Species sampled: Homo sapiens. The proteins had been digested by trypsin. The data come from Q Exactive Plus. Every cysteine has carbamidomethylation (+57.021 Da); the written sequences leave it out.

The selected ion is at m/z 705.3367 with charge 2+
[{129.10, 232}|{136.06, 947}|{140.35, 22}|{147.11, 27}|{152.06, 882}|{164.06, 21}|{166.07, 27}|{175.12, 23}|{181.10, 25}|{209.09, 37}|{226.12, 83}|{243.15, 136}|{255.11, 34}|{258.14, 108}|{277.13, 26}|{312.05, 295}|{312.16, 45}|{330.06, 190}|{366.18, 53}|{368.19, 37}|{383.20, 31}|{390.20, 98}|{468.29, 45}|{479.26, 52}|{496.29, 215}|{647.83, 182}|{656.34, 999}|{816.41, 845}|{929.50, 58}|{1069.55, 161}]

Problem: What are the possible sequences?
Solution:
1. KNS(ph)AIPSELNEK, probability 0.99

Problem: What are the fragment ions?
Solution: y(1)-H2O (129.10); y(1) (147.11); b(2)-NH3 (226.12); b(2) (243.15); y(2)-H2O (258.14); b(3)-H3PO4 (312.16); b(4)-H3PO4 (383.20); y(3) (390.20); b(5)-H3PO4 (496.29); p-H3PO4^2+ (656.34); y(7) (816.41); y(8) (929.50); y(10)-H3PO4 (1069.55)

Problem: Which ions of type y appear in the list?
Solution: y1, y3, y7 and y8.

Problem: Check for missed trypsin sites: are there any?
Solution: Cleavage was missed after K1, for a total of 1.